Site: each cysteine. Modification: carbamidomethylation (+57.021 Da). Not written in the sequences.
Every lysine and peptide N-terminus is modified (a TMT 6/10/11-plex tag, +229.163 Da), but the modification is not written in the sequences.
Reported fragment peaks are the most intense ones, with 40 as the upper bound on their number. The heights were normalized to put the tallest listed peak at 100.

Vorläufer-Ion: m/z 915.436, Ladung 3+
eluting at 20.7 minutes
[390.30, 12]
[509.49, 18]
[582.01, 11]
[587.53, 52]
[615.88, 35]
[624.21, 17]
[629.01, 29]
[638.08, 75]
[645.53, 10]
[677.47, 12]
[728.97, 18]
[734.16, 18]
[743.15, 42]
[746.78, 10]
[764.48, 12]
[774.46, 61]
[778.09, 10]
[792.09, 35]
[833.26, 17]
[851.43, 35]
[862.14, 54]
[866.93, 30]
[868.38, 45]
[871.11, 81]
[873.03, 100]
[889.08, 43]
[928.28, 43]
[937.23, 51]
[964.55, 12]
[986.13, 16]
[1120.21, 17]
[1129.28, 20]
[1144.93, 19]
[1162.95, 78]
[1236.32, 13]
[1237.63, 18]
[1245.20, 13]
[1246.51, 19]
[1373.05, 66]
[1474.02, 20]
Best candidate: EQGTESRSS(ph)TPLPTISSSAENTR, 0.40; alternatively EQGTESRS(ph)STPLPTISSSAENTR, 0.30; alternatively EQGTESRSST(ph)PLPTISSSAENTR, 0.20; alternatively EQGTES(ph)RSSTPLPTISSSAENTR, 0.05
Organism: Homo sapiens; Observed mass: 2743.286 Da
Peak labels for the first candidate: y3 = 390.30, b7++ = 509.49, y11++ = 582.01, b9-H3PO4++ = 587.53, y17+++ = 629.01, b10-H3PO4++ = 638.08, b4 = 645.53, y6 = 677.47, b12-H3PO4++ = 743.15, a5 or y7-H2O = 746.78, y7 = 764.48, b5 = 774.46, b12++ = 792.09, y8 = 851.43, y18-H3PO4++ = 937.23, y9 = 964.55, b20-H3PO4++ = 1129.28, y11 = 1162.95, y13 = 1373.05, y14 = 1474.02

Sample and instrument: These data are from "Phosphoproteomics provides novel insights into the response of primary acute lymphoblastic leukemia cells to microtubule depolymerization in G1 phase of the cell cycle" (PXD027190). The material is from Homo sapiens. Experimental condition: strain: ALL-5 primary acute lymphoblastic leukemia cells; material: cells (G1 phase, elutriated); health: acute lymphoblastic leukemia; medium: Iscove's Modified Dulbecco's Medium with supplements; extract: phosphopeptide enriched (TiO2 and Fe-NTA). Enzyme: trypsin. Instrument | Orbitrap Fusion Lumos. Fragments were measured at unit resolution, so match them within 0.5 m/z.